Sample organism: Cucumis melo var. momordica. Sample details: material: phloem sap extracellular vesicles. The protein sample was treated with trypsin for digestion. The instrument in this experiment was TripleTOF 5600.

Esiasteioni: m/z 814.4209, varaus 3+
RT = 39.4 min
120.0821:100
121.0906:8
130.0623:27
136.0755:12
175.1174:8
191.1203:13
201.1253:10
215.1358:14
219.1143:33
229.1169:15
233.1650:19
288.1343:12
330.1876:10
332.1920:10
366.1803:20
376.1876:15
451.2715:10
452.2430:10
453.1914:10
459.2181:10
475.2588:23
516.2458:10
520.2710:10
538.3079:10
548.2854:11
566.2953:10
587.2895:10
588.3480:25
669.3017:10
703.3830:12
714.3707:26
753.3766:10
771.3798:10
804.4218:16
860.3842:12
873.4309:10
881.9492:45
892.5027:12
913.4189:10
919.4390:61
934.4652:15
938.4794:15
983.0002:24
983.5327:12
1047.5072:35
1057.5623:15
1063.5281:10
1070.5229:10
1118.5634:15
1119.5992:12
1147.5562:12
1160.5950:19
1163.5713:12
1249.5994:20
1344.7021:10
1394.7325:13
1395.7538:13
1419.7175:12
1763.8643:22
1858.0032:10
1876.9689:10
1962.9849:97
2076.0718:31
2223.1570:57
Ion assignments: 175.12 is y(1) +R; 376.19 is y(3) +SN; 475.26 is y(4) +V; 588.35 is y(5) +I; 703.38 is y(6) +D; 804.42 is y(7) +T; 919.44 is y(8) +D; 1047.51 is y(9) +Q; 1160.60 is y(10) +L; 881.95 is y(15)^2; 938.48 is y(16)^2 +L; 1962.98 is y(17) +S; 2076.07 is y(18) +L; 2223.16 is y(19) +F; 219.11 is b(2) +FA; 366.18 is b(3) +F; 566.30 is b(5) +LS; 892.50 is b(8) +LGR; 1394.73 is b(12); 873.43 is y(15)-17^2; 548.29 is b(5)-18; 191.12 is a(2); 229.12 is int(DI); 120.08 is imm. F; 136.08 is imm. Y
Shortlist:
#1 FAFLSLGRPEYLQDTDIVSNR (0.99)
Explained intensity: 58%; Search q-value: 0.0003; Measured neutral mass: 2440.241 Da